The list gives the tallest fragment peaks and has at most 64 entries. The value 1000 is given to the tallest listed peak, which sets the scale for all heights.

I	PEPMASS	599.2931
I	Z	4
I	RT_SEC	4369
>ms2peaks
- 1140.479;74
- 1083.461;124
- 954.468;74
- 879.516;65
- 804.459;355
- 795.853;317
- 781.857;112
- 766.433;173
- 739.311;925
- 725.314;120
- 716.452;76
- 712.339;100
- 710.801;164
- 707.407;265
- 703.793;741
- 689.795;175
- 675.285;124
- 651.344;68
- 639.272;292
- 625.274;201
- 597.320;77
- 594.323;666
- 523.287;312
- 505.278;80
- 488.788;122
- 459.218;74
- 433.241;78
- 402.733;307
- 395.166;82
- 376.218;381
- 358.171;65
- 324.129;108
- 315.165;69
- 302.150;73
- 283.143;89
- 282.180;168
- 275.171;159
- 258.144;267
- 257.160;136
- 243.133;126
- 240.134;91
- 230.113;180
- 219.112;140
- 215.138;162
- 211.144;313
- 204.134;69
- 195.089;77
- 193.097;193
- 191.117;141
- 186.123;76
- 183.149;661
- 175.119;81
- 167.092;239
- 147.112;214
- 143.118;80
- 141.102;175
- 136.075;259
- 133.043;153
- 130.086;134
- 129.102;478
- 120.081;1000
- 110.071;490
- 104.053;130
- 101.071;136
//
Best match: (+57.02)-KGDTFSC(+57.02)MVGHEALPLAFTQK
Confidence: 0.60
Could also be: K(+57.02)GDTFSC(+57.02)MVGHEALPLAFTQK (0.20); KGD(+57.02)TFSC(+57.02)MVGHEALPLAFTQK (0.10)
Too few site-determining ions to place the modification firmly.
Protein's organism: Homo sapiens | Measured neutral mass: 2393.143 Da
Assignments for the first candidate:
101.07 → imm. Q
104.05 → imm. M
110.07 → imm. H
120.08 → imm. F
129.10 → y1-H2O
130.09 → y1-NH3
133.04 → imm. C(cam)
147.11 → y1
167.09 → internal-GH-CO
183.15 → internal-LP-CO
186.12 → b1
191.12 → internal-AF-CO
195.09 → internal-GH
211.14 → internal-LP
219.11 → internal-AF
230.11 → b4++
257.16 → y2-H2O
258.14 → y2-NH3
275.17 → y2
282.18 → internal-ALP
324.13 → internal-GHE
358.17 → b3
376.22 → y3
395.17 → internal-GHEA
402.73 → y7++
433.24 → internal-LAFT
459.22 → b4
505.28 → y4-H2O
523.29 → y4
594.32 → y5
639.27 → b11++
703.79 → b12++
707.41 → y6
739.31 → b13++
795.85 → b14++
804.46 → y7
1083.46 → b9
1140.48 → b10

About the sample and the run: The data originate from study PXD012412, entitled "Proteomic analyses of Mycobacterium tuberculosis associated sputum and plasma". Species in the dataset: Mycobacterium tuberculosis and Homo sapiens. Sample details: extract: FASP tryptic digest. Digestion: trypsin. How were the spectra acquired? On Q Exactive, using HCD.